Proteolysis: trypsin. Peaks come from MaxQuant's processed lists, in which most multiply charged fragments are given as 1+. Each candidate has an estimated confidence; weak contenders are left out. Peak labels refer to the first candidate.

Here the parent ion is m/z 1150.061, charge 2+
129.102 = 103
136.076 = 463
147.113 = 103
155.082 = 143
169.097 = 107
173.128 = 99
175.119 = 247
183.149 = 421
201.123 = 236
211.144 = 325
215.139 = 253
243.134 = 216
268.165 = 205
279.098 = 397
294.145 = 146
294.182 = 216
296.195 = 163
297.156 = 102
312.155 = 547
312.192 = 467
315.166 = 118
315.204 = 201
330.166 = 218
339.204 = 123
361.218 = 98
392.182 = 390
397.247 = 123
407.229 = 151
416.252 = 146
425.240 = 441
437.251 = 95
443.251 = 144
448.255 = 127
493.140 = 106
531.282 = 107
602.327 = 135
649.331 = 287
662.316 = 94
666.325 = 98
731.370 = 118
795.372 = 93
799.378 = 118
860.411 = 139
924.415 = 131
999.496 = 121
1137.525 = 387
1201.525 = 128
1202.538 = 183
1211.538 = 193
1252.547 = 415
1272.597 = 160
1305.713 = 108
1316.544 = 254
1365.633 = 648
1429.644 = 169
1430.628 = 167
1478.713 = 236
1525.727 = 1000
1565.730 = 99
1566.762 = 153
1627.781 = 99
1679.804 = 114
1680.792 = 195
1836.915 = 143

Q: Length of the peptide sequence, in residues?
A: 20 amino acid residues.

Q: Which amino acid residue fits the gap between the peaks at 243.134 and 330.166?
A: Gap of 87.032 observed, consistent with residue mass 87.032 for serine (S).

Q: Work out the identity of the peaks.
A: 175.119 y_1 +R, 361.218 y_3 +SV, 448.255 y_4 +S, 666.325 y_6 +AM(+15.99), 795.372 y_7 +E, 924.415 y_8 +E, 1201.525 y_10 +NY, 1316.544 y_11 +D, 1429.644 y_12 +L, 243.134 b_2 +EL, 330.166 b_3 +S, 443.251 b_4 +L, 602.327 y_6-CH4SO, 731.370 y_7-CH4SO, 860.411 y_8-CH4SO, 1137.525 y_10-CH4SO, 1252.547 y_11-CH4SO, 1365.633 y_12-CH4SO, 1478.713 y_13-CH4SO, 312.155 b_3-H2O, 425.240 b_4-H2O, 215.139 a_2, 297.156 internal LNS-H2O, 315.166 internal LNS, 136.076 immonium Y, 1202.538 y_10 M+1

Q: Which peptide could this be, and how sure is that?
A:
  ELSLLNSILDNYEEAM(+15.99)SSVR | confident